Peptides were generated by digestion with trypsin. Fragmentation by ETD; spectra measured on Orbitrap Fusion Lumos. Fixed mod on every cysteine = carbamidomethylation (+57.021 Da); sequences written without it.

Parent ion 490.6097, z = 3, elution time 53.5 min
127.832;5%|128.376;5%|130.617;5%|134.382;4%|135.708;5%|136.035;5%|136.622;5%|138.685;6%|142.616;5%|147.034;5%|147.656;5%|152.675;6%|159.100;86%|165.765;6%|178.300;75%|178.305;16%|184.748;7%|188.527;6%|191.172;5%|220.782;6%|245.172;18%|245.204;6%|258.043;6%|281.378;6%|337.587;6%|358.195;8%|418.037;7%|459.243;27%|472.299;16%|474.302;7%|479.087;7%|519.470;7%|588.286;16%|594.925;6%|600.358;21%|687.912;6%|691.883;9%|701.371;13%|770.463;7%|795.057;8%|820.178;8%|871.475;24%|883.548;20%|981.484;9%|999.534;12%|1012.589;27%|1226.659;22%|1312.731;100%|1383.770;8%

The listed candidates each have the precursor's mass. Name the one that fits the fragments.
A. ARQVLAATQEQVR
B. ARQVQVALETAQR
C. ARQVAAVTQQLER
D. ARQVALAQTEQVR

ARQVQVALETAQR, labeled B.

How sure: 99%
Ion assignments: 1312.731: c12, 159.100: z1, 1012.589: c9, 459.243: z4, 871.475: z8, 1226.659: z11, 600.358: c5, 883.548: c8, 245.172: c2, 472.299: c4, 588.286: z5, 701.371: z6, 999.534: z9, 691.883: z12++, 358.195: z3, 1383.770: z12+H, 770.463: c7